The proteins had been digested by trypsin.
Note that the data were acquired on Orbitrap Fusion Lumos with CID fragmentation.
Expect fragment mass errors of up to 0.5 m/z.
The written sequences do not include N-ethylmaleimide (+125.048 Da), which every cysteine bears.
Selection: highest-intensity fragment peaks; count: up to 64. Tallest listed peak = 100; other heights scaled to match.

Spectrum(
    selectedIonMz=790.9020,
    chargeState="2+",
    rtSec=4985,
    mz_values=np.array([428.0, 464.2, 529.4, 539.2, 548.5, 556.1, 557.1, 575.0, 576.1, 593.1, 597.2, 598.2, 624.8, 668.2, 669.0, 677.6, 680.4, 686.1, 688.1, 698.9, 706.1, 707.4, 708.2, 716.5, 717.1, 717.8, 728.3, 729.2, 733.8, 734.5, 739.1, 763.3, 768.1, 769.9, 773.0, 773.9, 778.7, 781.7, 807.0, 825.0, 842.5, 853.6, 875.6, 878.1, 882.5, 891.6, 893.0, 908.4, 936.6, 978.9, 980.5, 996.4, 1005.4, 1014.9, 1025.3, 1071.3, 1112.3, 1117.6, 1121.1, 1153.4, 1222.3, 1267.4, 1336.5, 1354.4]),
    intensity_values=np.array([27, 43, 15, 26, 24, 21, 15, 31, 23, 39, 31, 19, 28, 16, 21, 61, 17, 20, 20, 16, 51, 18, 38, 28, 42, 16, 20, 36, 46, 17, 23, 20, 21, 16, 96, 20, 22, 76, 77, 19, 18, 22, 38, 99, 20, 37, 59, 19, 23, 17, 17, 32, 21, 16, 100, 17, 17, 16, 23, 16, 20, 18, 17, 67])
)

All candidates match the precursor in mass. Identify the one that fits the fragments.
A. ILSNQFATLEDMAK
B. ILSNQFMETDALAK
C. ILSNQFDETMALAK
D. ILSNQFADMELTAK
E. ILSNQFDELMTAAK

A

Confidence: 99%
Ions assigned: 1025.3 [y9]; 878.1 [y8]; 807.0 [y7]; 781.7 [parent-18(2+)]; 1354.4 [y12]; 677.6 [y12(2+)]; 706.1 [y6]; 464.2 [y4]; 593.1 [y5]; 428.0 [b4]; 539.2 [b5-17]; 556.1 [b5]; 688.1 [y6-18]; 686.1 [b6-17]; 1267.4 [y11]; 1336.5 [y12-18]; 734.5 [y13(2+)]; 1153.4 [y10]